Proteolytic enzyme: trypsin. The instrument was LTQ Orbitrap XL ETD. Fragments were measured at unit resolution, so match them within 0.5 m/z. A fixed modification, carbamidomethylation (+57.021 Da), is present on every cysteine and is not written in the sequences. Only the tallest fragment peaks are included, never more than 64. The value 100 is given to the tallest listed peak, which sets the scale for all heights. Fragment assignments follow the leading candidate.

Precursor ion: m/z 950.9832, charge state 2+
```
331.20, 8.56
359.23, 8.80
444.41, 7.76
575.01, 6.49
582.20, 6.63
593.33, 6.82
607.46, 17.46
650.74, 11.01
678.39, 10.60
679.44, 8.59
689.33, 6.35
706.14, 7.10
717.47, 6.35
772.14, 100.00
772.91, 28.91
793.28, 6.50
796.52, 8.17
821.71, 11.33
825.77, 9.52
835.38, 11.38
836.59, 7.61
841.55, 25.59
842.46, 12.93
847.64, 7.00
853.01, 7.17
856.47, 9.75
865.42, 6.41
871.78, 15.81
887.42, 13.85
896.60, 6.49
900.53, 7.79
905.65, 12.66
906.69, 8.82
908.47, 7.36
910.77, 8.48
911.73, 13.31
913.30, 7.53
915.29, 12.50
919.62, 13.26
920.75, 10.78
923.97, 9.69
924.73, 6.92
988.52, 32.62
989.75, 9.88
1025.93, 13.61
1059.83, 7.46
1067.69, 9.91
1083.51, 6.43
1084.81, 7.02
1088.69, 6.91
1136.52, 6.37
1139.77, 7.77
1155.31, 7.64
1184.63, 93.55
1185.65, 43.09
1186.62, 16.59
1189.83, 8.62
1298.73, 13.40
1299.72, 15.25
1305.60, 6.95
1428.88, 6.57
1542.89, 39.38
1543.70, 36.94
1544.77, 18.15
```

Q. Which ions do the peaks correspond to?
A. 444.41 y4, 607.46 y5, 678.39 y6, 841.55 y7, 988.52 y8, 1184.63 y10, 1298.73 y11, 1542.89 y13, 772.14 y13^2+, 821.71 y14^2+, 359.23 b4, 717.47 b7, 1428.88 y12-17, 896.60 b9-17, 331.20 a4, 689.33 a7, 842.46 y7 13C, 1185.65 y10 13C, 1543.70 y13 13C

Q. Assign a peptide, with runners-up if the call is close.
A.
- GSDVPFNPVFYAYGVLR - firm

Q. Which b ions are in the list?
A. b4 and b7.

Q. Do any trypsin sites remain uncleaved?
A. Zero.

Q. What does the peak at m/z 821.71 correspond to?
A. m/z 821.71 represents y14^2+, namely the last 14 residues (VPFNPVFYAYGVLR), charge 2+.